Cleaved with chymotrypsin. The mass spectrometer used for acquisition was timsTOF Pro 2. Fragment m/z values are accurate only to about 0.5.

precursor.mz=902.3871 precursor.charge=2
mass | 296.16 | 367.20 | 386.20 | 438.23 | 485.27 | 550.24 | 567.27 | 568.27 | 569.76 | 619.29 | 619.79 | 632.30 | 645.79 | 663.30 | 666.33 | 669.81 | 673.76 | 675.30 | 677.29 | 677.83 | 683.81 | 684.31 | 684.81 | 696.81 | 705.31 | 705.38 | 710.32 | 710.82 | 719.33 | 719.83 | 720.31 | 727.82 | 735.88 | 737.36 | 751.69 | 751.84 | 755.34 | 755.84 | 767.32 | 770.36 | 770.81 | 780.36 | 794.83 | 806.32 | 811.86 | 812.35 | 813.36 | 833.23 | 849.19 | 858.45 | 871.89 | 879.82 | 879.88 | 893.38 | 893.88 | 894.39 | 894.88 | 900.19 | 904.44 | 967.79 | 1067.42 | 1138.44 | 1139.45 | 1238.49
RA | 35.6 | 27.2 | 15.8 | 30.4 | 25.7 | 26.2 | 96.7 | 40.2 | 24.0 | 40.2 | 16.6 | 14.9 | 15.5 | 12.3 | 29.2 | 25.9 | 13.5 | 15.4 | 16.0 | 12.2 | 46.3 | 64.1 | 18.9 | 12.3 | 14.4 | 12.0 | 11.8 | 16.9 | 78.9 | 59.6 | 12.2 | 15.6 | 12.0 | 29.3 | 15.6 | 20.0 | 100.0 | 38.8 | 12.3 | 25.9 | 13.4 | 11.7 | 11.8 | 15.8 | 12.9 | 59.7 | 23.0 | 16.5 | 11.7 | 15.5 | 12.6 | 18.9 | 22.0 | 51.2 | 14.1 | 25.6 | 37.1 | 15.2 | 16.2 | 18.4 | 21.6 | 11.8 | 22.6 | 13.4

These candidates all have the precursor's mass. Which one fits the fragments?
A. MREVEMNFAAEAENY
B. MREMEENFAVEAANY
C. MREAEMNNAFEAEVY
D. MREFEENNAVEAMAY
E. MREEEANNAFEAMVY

B. Ion types: b and y; matched: 4 for A, 15 for B, 1 for C, 4 for D and 3 for E.

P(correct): 0.99
Peak assignments: 296.16 -> y2 +NY, 367.20 -> y3 +A, 438.23 -> y4 +A, 567.27 -> y5 +E, 666.33 -> y6 +V, 737.36 -> y7 +A, 677.29 -> b5, 806.32 -> b6 +E, 1067.42 -> b8 +NF, 1138.44 -> b9 +A, 619.29 -> b10 2+ +V, 683.81 -> b11 2+ +E, 550.24 -> y5-NH3, 719.33 -> b12 2+ or y7-H2O, 893.38 -> p-H2O 2+, 568.27 -> y5 iso1